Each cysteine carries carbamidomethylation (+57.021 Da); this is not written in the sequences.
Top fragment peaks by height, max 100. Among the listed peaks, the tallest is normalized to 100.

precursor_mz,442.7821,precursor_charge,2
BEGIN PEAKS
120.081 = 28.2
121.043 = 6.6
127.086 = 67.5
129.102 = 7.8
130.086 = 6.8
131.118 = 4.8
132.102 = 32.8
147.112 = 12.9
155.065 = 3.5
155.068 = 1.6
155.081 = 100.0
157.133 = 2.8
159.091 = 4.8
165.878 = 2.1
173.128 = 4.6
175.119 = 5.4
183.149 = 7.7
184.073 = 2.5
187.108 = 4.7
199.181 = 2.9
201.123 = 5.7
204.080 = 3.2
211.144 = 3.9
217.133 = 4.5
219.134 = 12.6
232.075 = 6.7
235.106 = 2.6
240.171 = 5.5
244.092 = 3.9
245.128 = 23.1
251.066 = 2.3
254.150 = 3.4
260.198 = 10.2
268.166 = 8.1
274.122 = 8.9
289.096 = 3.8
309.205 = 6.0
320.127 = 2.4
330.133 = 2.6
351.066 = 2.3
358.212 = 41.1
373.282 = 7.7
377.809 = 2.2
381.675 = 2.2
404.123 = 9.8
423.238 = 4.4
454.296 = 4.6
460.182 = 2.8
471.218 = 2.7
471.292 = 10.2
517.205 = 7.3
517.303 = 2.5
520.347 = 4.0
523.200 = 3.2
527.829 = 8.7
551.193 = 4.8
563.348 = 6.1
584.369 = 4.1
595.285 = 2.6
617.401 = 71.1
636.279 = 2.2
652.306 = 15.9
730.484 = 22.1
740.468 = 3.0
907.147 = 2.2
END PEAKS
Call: GPLPFLIK
Conf.: 99%
Elemental formula: C45H73N9O9
Mass error: -3.9 ppm
Backbone bonds with an ion: 6 of 7
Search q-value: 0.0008
Protein: Exophilin-5 (Exph5, Q0VAV2)
Residues: 1106-1113
Protein's organism: Mus musculus
Matched peaks: {"155.081": "b2", "617.401": "y5", "127.086": "a2", "358.212": "internal LPF", "120.081": "imm. F", "245.128": "internal PF", "730.484": "y6", "147.112": "y1", "260.198": "y2", "268.166": "b3", "129.102": "y1-H2O", "183.149": "internal PL-CO", "373.282": "y3", "130.086": "y1-NH3", "309.205": "y5^2+", "240.171": "a3", "217.133": "internal PF-CO", "520.347": "y4", "211.144": "internal PL"}

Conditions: The study's record names Homo sapiens and Mus musculus. Recorded for this sample: strain: C57BL/6; material: cerebellum; genotype: Sacs knockout; extract: whole tissue lysate (8 M urea); method: Orbitrap Exploris 480. Protein digestion was performed with trypsin. Peptide fragmentation: HCD.